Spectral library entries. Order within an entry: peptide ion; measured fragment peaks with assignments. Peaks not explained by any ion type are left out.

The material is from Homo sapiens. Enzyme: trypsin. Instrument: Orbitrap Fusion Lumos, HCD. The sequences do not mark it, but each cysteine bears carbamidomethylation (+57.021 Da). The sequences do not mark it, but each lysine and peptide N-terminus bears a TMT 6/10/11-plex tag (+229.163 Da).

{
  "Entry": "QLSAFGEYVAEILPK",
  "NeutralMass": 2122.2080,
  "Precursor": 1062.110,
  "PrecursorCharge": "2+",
  "m_z": [120.081, 136.075, 230.169, 330.232, 358.228, 376.276, 471.312, 473.329, 558.346, 586.413, 629.382, 699.493, 776.450, 833.481, 899.575, 962.513, 1125.573, 1224.642, 1295.696, 1424.735, 1425.727, 1537.802],
  "y": [77, 96, 393, 61, 248, 226, 157, 1000, 178, 189, 154, 59, 171, 47, 67, 259, 191, 128, 79, 161, 171, 68],
  "assignment": ["immonium F", "immonium Y", "whole tag", "a1", "b1", "y1", "b2", "y2", "b3", "y3", "b4", "y4", "b5", "b6", "y6", "b7", "b8", "b9", "b10", "b11", "b11 13C", "b12"]
}
Match confidence: 0.99

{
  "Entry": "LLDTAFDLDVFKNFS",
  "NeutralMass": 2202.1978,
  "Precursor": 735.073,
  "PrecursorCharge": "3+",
  "m_z": [120.080, 201.122, 229.117, 230.169, 234.122, 235.106, 253.117, 262.119, 263.101, 315.259, 334.139, 343.254, 344.144, 456.336, 472.306, 505.332, 571.364, 604.398, 619.374, 654.402, 672.413, 707.392, 715.454, 718.444, 719.427, 724.419, 743.448, 766.449, 854.466, 862.522, 871.486, 890.517, 970.559, 1005.543, 1085.582, 1233.655],
  "y": [896, 203, 115, 568, 127, 48, 45, 40, 242, 81, 45, 190, 90, 144, 71, 137, 484, 58, 145, 139, 509, 45, 114, 39, 81, 262, 1000, 41, 82, 78, 448, 221, 98, 772, 141, 277],
  "assignment": ["immonium F", "internal LD-CO", "internal LD", "whole tag", "internal NF-CO", "y2-H2O", "y2", "internal NF", "internal FD", "a1", "internal AFD", "b1", "internal DLD", "b2", "internal KN", "internal FK", "b3", "internal VFK", "internal FKN", "b4-H2O", "b4", "y4-NH3", "a5", "internal VFKN", "internal DVFK", "y4", "b5", "internal FKNF", "y5-NH3", "a6", "y5", "b6", "y6", "b7", "y7", "b9"]
}
Match confidence: 0.99

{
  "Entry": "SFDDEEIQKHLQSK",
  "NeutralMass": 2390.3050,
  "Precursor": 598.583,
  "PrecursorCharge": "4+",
  "m_z": [110.071, 120.081, 223.156, 230.170, 242.150, 251.150, 317.203, 376.276, 421.259, 463.308, 467.331, 480.643, 486.324, 495.325, 523.657, 563.297, 573.356, 574.343, 579.298, 591.367, 594.084, 594.331, 594.582, 600.989, 643.678, 655.406, 663.917, 694.325, 704.451, 720.460, 775.909, 795.374, 823.368, 841.509, 844.439, 924.412, 952.409, 1065.494, 1193.551],
  "y": [429, 57, 65, 919, 52, 54, 100, 247, 93, 649, 87, 108, 225, 49, 44, 181, 76, 228, 326, 1000, 50, 139, 137, 77, 88, 103, 227, 659, 459, 118, 612, 78, 505, 213, 144, 143, 870, 187, 93],
  "assignment": ["immonium H", "immonium F", "y2-H2O^2", "whole tag", "internal IQ", "internal HL", "b1", "y1", "y5^2", "y2", "internal KH-CO", "y8^3", "internal QK", "internal KH", "y9^3", "b10^3", "y3-H2O", "y3-NH3", "b3", "y3", "p-H2O^4", "p-NH3^4", "p-NH3^4 13C", "b11^3", "b12^3", "y7-NH3^2", "y7^2", "b4", "y4", "y8^2", "b9^2", "a5", "b5", "y5", "b10^2", "a6", "b6", "b7", "b8"]
}
Match confidence: 0.99

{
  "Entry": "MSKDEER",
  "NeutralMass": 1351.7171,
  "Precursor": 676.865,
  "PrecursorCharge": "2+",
  "m_z": [175.118, 230.170, 304.161, 333.217, 361.210, 415.192, 433.204, 448.243, 460.768, 525.286, 560.325, 589.807, 667.862, 668.354, 805.508, 905.490, 920.527, 992.523, 1021.568, 1049.569],
  "y": [541, 463, 663, 84, 106, 58, 651, 42, 327, 84, 44, 186, 572, 1000, 38, 48, 774, 135, 143, 329],
  "assignment": ["y1", "whole tag", "y2", "a1", "b1", "y3-H2O", "y3", "b2", "b4^2", "b5^2", "internal SKD", "b6^2", "p-H2O^2", "p-NH3^2", "b3", "y5", "b4", "y6", "a5", "b5"]
}
Match confidence: 0.99

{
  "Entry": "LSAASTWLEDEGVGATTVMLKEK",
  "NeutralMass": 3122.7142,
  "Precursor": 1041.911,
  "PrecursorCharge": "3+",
  "m_z": [159.091, 230.170, 245.077, 302.098, 315.258, 343.253, 358.163, 376.276, 430.287, 488.331, 501.323, 505.318, 553.854, 572.361, 653.912, 659.393, 704.436, 739.950, 742.429, 760.439, 768.466, 817.994, 846.510, 862.577, 911.029, 911.527, 918.520, 928.505, 946.519, 968.550, 975.659, 1035.903, 1036.240, 1059.600, 1089.606, 1106.695, 1188.648, 1205.766, 1303.668, 1306.809, 1407.860, 1432.705, 1478.890, 1489.744, 1490.737, 1535.912, 1588.817],
  "y": [483, 926, 133, 135, 210, 365, 156, 459, 274, 168, 409, 294, 266, 664, 209, 470, 267, 147, 466, 1000, 466, 204, 318, 486, 290, 360, 184, 298, 852, 138, 354, 187, 587, 625, 198, 655, 349, 379, 427, 418, 365, 148, 120, 135, 157, 489, 127],
  "assignment": ["immonium W", "whole tag", "internal ED", "internal DEG", "a1", "b1", "internal LED", "y1", "b2", "y4^2", "b3", "y2", "y5^2", "b4", "y7^2", "b5", "y8^2", "y9^2", "b6-H2O", "b6", "y10^2", "y11^2", "y12^2", "y3", "y13^2", "y13^2 13C", "a7", "b7-H2O", "b7", "y14^2", "y4", "p-H2O^3", "p-NH3^3", "b8", "y16^2", "y5", "b9", "y6", "b10", "y7", "y8", "b11", "y9", "b12", "b12 13C", "y10", "b13"]
}
Match confidence: 0.99

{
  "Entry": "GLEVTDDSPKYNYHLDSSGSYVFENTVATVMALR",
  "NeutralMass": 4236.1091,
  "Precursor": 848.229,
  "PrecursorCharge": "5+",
  "m_z": [110.070, 120.080, 136.075, 175.118, 198.086, 216.097, 249.122, 277.117, 359.240, 490.280, 529.316, 589.348, 690.396, 693.359, 693.692, 731.052, 743.420, 750.920, 761.433, 769.394, 798.411, 832.451, 844.459, 846.426, 860.500, 875.437, 889.469, 929.788, 959.488, 961.542, 962.810, 963.145, 971.006, 1039.531, 1046.518, 1057.583, 1075.589],
  "y": [98, 339, 204, 125, 69, 60, 65, 106, 59, 160, 71, 148, 372, 119, 176, 102, 66, 63, 1000, 211, 88, 61, 133, 102, 392, 299, 145, 246, 250, 133, 193, 489, 203, 112, 58, 58, 158],
  "assignment": ["immonium H", "immonium F", "immonium Y", "y1", "internal NT-H2O", "internal NT", "internal FE-CO", "internal FE", "y3", "y4", "b3", "y5", "y6", "b14^3", "b14^3 13C", "b15^3", "y7-H2O", "b10^2", "y7", "b16^3", "b17^3", "b11^2", "b6", "b19^3", "y8", "b20^3", "b12^2", "b21^3", "b7", "y9", "b22^3", "b22^3 13C", "b13^2", "b14^2", "b8", "y10-H2O", "y10"]
}
Match confidence: 0.99